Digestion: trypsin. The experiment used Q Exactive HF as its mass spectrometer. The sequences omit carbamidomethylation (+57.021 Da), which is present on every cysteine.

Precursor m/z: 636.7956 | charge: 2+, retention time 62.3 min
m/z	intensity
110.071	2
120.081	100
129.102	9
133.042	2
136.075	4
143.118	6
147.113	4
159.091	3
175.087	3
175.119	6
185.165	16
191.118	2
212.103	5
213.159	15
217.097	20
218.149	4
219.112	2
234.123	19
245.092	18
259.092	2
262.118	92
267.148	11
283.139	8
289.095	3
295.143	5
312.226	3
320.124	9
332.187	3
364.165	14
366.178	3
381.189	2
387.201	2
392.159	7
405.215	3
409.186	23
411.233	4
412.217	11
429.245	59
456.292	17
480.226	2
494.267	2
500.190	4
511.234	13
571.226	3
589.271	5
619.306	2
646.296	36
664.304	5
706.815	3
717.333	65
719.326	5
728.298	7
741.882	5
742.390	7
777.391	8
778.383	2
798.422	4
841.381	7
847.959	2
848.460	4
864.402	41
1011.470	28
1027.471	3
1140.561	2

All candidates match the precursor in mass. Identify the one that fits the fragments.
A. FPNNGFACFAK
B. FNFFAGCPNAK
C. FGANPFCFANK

B. In terms of matched b and y ions, the counts are 2 for A, 11 for B and 2 for C.

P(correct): 99%
Labelled peaks:
m/z 120.081: imm F
m/z 129.102: y1-H2O
m/z 133.042: imm C(cam)
m/z 147.113: y1
m/z 191.118: internal FA-CO
m/z 212.103: internal PN
m/z 218.149: y2
m/z 219.112: internal FA
m/z 234.123: a2
m/z 245.092: b2-NH3
m/z 262.118: b2
m/z 283.139: internal PNA
m/z 289.095: internal AGC
m/z 295.143: y5^2
m/z 366.178: internal FFA
m/z 381.189: a3
m/z 392.159: b3-NH3
m/z 409.186: b3
m/z 411.233: y4-H2O
m/z 412.217: y4-NH3
m/z 429.245: y4
m/z 480.226: internal NFFA
m/z 589.271: y5
m/z 646.296: y6
m/z 717.333: y7
m/z 864.402: y8
m/z 1011.470: y9